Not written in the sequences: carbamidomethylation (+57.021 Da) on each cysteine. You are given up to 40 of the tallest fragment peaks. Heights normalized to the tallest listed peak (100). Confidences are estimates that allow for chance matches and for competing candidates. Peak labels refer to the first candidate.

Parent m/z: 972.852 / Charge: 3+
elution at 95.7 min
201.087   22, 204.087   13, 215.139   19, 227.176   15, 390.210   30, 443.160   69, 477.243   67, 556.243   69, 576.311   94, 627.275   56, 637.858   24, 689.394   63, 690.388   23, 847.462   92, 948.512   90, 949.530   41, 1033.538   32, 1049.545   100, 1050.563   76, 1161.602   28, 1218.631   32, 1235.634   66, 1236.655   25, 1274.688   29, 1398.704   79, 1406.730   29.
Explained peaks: y3 390.21, y4 477.24, y5 576.31, y6 689.39, y8 847.46, y9 948.51, y10 1049.55, y11 1235.63, y12 1398.70, b10 1161.60, b11 1274.69, b11^2 637.86, y18-H2O^2 1033.54, internal-LT 215.14, internal-LL 227.18
Peptide: KFSLEDLLTNIMIYWTTGTIVSSQR
Confidence in the match: probable
Modified residues: none | Explained intensity: 65% | Backbone bonds with an ion: 11 of 24 | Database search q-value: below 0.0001 | Species: Mus musculus | Observed mass: 2915.534 Da | Stretches of unproven order: K1-N10, M12-I13, G18-T19, S23-R25

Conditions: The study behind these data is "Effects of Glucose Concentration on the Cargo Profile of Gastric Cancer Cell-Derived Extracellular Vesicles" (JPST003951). Sample organism: Mus musculus. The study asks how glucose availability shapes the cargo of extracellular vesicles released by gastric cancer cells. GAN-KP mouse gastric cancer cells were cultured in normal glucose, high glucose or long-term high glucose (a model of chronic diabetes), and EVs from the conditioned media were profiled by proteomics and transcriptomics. The proteins underwent trypsin digestion. MS/MS acquired on Q Exactive.